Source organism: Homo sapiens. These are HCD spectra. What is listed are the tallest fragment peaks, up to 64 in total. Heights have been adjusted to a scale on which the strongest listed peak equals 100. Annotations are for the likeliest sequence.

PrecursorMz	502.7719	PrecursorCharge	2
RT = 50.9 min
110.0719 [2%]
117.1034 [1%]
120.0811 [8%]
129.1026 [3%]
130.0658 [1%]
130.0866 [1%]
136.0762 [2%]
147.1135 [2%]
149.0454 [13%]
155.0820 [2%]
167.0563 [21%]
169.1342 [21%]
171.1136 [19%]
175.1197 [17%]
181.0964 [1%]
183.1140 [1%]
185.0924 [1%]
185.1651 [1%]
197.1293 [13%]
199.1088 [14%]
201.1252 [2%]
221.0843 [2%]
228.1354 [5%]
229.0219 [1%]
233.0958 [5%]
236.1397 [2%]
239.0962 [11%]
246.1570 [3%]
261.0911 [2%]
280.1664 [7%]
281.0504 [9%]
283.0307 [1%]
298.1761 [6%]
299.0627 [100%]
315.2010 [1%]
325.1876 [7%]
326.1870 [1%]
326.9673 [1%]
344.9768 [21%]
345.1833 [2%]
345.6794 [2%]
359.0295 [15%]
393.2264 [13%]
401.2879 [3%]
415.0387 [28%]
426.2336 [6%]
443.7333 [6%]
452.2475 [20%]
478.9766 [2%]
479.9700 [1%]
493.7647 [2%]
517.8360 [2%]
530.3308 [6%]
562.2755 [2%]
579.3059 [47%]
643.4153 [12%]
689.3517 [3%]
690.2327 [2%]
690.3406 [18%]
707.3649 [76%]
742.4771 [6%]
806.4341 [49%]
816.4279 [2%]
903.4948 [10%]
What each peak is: [(707.3649, "y5+"), (806.4341, "y6+"), (579.3059, "y4+"), (169.1342, "int. PV-CO"), (452.2475, "y7++"), (171.1136, "a2+"), (690.3406, "y5-NH3+"), (175.1197, "y1+"), (199.1088, "b2+"), (393.2264, "y3+"), (197.1293, "int. PV"), (903.4948, "y7+"), (120.0811, "immonium F"), (280.1664, "b3-H2O+"), (325.1876, "int. PVQ"), (298.1761, "b3+"), (443.7333, "y7-NH3++"), (426.2336, "b4+"), (228.1354, "int. VQ"), (246.1570, "y2+"), (562.2755, "y4-NH3+"), (493.7647, "parent-H2O++"), (181.0964, "b2-H2O+")]
Assignment: TPVQWFAR
Reliability: firm, 99%
Modifications: none
Molecular formula: C48H69N13O11
Calculated mass: 1003.5240 Da
Intensity explained: 56%
Bond coverage: 7 of 7